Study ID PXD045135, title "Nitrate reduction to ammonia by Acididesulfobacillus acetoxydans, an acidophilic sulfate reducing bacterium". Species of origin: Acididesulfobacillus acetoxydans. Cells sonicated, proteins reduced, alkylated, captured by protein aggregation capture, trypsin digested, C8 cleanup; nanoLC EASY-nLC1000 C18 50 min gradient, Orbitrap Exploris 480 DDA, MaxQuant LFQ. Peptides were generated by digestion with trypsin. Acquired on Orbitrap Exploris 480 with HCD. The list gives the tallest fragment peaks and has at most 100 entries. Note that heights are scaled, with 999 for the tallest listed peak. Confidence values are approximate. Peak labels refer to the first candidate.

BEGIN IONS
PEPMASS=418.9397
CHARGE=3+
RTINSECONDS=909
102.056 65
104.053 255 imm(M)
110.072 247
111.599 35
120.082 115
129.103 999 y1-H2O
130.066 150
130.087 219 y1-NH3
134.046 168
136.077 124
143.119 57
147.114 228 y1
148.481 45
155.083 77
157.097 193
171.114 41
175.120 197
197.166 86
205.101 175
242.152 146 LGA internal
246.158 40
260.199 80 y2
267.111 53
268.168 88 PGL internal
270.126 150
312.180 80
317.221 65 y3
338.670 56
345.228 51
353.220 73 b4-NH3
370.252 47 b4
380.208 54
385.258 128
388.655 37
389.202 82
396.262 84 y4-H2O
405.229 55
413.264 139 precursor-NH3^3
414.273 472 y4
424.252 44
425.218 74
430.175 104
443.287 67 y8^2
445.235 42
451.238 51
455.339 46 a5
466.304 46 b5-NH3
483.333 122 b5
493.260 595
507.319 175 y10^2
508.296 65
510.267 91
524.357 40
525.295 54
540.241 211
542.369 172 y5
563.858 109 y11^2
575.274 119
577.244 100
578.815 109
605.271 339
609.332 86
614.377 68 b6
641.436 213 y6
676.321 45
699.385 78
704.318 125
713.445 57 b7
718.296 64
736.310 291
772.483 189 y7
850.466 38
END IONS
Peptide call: KLGALMVKPGLK, 99%
Molecular formula: C58H107N15O13S; Explained intensity: 44%; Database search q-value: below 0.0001; Protein's organism: Acididesulfobacillus acetoxydans; Precursor neutral mass: 1253.797 Da; Stretches of unproven order: G3-A4